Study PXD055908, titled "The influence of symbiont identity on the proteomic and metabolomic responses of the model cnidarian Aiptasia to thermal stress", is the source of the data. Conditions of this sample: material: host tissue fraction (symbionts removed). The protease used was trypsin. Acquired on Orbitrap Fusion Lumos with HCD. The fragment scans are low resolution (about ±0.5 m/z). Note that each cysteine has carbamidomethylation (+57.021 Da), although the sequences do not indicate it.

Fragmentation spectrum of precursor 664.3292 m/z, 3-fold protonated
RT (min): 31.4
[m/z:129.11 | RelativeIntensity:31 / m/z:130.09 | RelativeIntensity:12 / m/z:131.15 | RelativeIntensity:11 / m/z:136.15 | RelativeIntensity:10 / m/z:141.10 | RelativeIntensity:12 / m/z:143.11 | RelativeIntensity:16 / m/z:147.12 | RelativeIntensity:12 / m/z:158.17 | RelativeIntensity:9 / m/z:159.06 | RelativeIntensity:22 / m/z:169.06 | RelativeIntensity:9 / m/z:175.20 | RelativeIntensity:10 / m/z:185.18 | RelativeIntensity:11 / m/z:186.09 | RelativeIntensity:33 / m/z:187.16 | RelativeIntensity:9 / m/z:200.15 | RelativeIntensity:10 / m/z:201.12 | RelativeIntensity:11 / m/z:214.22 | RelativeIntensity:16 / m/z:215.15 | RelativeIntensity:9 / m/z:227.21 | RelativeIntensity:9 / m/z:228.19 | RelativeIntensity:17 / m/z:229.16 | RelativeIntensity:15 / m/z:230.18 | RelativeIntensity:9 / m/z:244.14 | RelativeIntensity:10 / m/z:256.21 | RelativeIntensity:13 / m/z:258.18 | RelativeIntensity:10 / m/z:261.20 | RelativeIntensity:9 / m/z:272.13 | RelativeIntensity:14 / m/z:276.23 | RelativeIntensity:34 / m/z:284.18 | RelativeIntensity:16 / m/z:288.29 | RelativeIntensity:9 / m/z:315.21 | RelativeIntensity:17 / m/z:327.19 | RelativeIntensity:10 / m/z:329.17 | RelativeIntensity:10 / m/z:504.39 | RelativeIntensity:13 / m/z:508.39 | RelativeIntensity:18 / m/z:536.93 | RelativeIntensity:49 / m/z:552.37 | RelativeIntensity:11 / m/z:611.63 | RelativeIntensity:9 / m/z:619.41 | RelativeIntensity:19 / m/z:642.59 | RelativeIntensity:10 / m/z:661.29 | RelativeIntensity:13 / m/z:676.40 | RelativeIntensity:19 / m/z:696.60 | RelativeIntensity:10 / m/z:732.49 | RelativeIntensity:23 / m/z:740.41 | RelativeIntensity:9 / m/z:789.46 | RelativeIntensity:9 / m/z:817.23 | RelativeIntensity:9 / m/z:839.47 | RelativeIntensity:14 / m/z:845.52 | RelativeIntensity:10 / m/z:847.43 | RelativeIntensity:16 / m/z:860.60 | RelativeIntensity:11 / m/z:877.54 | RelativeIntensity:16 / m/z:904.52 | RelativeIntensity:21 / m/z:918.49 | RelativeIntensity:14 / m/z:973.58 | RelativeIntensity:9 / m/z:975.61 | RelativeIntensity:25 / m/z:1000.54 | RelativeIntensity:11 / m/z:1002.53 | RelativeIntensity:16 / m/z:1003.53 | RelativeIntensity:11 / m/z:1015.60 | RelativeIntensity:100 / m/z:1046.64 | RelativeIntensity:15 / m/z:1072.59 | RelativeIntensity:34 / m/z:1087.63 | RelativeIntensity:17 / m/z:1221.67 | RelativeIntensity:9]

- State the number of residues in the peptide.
  The peptide is 18 residues long.

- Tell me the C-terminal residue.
  That is lysine (K).

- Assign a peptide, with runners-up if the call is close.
  SALAQEAVDDNPEVKYNK
Confidence in the match: 0.99

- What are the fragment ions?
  [(129.11, "y1-H2O"), (136.15, "Y immonium"), (141.10, "b2-H2O"), (147.12, "y1"), (159.06, "b2"), (244.14, "a3 or y2-NH3"), (261.20, "y2"), (272.13, "b3"), (315.21, "a4"), (552.37, "y4"), (611.63, "y10++ or y16+++"), (661.29, "y11++"), (696.60, "y12++"), (860.60, "y15++"), (877.54, "y7"), (973.58, "y8-H2O"), (1000.54, "b10"), (1221.67, "y10")]

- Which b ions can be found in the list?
  b2, b3 and b10.